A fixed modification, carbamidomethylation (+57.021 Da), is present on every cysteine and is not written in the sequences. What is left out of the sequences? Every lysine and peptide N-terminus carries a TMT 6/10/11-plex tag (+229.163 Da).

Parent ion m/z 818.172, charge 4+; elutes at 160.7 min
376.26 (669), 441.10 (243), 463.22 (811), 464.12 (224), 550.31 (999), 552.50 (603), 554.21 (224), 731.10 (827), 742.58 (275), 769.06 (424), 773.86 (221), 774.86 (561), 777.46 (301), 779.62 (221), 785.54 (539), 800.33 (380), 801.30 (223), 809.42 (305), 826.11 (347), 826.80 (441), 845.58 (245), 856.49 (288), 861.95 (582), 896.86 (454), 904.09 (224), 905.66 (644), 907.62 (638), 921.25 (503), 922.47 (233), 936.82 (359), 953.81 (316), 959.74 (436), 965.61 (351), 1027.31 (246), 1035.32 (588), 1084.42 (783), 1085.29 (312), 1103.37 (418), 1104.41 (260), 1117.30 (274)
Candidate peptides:
1) VSTTTDSPVS[Phospho]PAQAASPFIPVDELSSK	70%
2) VSTTTDS[Phospho]PVSPAQAASPFIPVDELSSK	10%
The doubt is over which residue is modified.
Observed mass: 3268.659 Da
Peak labels (top candidate):
376.26 669 y1
441.10 243 n/a
463.22 811 y2
464.12 224 y2 iso1
550.31 999 y3
552.50 603 y8(2+)
554.21 224 n/a
731.10 827 y11(2+)
742.58 275 n/a
769.06 424 n/a
773.86 221 n/a
774.86 561 n/a
777.46 301 b14-98(2+)
779.62 221 n/a
785.54 539 n/a
800.33 380 n/a
801.30 223 n/a
809.42 305 n/a
826.11 347 n/a
826.80 441 b14(2+)
845.58 245 y14(2+)
856.49 288 b16-98(2+)
861.95 582 b15(2+)
896.86 454 n/a
904.09 224 n/a
905.66 644 b16(2+)
907.62 638 y6
921.25 503 b7
922.47 233 n/a
936.82 359 n/a
953.81 316 b17(2+)
959.74 436 n/a
965.61 351 n/a
1027.31 246 b18(2+)
1035.32 588 n/a
1084.42 783 b19(2+)
1085.29 312 n/a
1103.37 418 y8
1104.41 260 y8 iso1
1117.30 274 b9 or y19-18(2+)

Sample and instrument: The sample was sourced from Mus musculus. Recorded for this sample: strain: Collaborative Cross strains (mixed in multiplex); material: liver; treatment: fasted 6 hours; extract: Fe-NTA phosphopeptide enrichment; multiplexed samples: male and female mice of 58 Collaborative Cross strains plus pooled reference. Digestion protease: trypsin. Tandem mass spectra were obtained by CID. Fragment tolerance: 0.5 m/z.